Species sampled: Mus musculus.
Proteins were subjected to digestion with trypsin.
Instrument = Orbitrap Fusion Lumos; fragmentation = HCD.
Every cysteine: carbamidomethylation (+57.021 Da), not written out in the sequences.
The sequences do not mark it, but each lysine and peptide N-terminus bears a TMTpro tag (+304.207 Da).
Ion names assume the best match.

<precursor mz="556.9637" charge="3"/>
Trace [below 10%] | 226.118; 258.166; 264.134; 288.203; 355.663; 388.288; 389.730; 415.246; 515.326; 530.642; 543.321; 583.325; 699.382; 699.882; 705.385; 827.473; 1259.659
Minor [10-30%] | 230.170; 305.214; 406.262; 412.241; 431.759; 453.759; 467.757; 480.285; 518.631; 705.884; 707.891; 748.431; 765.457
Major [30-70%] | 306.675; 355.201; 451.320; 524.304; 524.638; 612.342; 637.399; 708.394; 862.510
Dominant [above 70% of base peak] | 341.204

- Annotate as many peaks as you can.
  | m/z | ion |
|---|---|
| 451.320 | y1+ +K |
| 637.399 | y2+ +W |
| 765.457 | y3+ +Q |
| 862.510 | y4+ +P |
| 431.759 | y4++ |
| 480.285 | y5++ +P |
| 406.262 | b1+ +T |
| 543.321 | b2+ +H |
| 355.663 | b3++ +S[+79.9663] |
| 748.431 | y3-NH3+ |
| 583.325 | y7-H3PO4++ |
| 612.342 | b3-H3PO4+ |
| 306.675 | b3-H3PO4++ |
| 355.201 | b4-H3PO4++ |
| 467.757 | b6-H3PO4++ |
| 515.326 | a2+ |
| 524.304 | p-H3PO4+++ |
| 226.118 | internal-PQ |
| 305.214 | tag ion |
| 524.638 | p-H3PO4+++ iso1 |

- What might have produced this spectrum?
  THS[+79.9663]PPQWK - 99%

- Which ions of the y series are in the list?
  y1, y2, y3, y4 and y5.

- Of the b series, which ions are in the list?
  b1, b2 and b3.

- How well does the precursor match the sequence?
  Referenced to the computed m/z of 556.9633, the error is +0.6 ppm.

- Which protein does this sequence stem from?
  R3H domain containing 1 (R3hdm1, E9Q9Q2), residues 879 to 886.